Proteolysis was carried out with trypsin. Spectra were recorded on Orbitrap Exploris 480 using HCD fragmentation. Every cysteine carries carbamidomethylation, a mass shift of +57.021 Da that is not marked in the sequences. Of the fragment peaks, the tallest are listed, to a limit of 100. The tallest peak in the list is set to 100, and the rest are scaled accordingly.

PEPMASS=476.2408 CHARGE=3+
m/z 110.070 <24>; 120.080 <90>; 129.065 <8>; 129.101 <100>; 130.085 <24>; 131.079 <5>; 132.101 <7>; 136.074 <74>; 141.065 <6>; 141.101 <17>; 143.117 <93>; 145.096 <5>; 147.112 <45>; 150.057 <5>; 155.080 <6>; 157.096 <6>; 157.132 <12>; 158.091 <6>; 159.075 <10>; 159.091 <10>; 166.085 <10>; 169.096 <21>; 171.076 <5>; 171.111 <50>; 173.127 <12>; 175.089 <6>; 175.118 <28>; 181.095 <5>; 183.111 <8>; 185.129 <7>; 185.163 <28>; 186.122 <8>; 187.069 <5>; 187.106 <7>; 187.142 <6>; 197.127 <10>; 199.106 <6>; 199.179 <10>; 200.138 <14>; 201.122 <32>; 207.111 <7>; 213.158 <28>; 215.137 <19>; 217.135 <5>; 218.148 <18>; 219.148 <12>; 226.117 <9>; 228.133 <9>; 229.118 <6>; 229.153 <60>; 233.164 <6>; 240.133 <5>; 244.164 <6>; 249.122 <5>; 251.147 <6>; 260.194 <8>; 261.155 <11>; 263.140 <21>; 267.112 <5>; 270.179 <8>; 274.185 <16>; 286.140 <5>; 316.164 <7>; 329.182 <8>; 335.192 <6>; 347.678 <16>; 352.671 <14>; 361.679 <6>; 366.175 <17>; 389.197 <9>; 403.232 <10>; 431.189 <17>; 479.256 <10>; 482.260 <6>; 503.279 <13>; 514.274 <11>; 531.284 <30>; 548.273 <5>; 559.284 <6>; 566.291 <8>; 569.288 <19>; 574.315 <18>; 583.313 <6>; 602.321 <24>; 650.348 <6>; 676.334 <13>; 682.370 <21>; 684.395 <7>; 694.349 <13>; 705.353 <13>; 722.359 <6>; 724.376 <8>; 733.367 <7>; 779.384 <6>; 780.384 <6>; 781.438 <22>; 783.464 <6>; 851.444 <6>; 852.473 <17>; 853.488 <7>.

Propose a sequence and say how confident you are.
DIHLSQMAQEVR (prob. 0.99)

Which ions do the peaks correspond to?
201.122 a2, 531.284 y4, 175.118 y1, 602.321 y5, 110.070 imm H, 366.175 b3, 347.678 b6++, 274.185 y2, 676.334 b6-H2O, 694.349 b6, 479.256 b4, 403.232 y3, 566.291 b5, 733.367 y6, 229.118 b2, 158.091 y1-NH3, 240.133 b4++, 548.273 b5-H2O

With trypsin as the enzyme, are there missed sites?
Missed cleavages: none.